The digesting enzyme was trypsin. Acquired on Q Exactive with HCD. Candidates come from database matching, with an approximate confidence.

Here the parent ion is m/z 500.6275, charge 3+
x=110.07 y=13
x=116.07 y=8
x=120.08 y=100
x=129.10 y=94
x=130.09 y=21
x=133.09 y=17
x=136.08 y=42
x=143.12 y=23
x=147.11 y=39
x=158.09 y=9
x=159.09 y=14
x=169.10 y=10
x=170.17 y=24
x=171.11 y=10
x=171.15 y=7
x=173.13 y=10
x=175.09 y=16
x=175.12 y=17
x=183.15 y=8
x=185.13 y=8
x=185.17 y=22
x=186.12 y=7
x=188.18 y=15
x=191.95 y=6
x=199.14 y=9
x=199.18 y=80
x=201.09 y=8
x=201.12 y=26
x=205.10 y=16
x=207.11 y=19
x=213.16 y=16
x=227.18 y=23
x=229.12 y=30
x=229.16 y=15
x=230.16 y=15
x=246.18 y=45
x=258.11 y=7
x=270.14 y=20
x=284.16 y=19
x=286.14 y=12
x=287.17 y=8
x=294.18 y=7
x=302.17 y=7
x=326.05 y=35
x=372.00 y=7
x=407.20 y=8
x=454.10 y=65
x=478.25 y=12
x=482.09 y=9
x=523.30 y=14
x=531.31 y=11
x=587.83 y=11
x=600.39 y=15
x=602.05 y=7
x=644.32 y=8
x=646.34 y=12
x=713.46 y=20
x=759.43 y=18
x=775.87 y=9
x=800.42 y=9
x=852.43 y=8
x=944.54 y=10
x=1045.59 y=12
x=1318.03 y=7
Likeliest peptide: LLVETGKLDLGDVK, probability 99%
Modified residues: none | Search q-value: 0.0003 | Order not shown by the fragments: G6-K7, L10-D12
Annotation: 129.10 = y1-H2O+; 130.09 = y1-NH3+; 147.11 = y1+; 199.18 = a2+; 227.18 = b2+; 229.16 = y2-NH3+; 246.18 = y2+; 286.14 = int DLG; 287.17 = int TGK; 523.30 = y10++; 531.31 = y5+; 587.83 = y11++; 646.34 = y6+; 759.43 = y7+; 944.54 = y9+; 1045.59 = y10+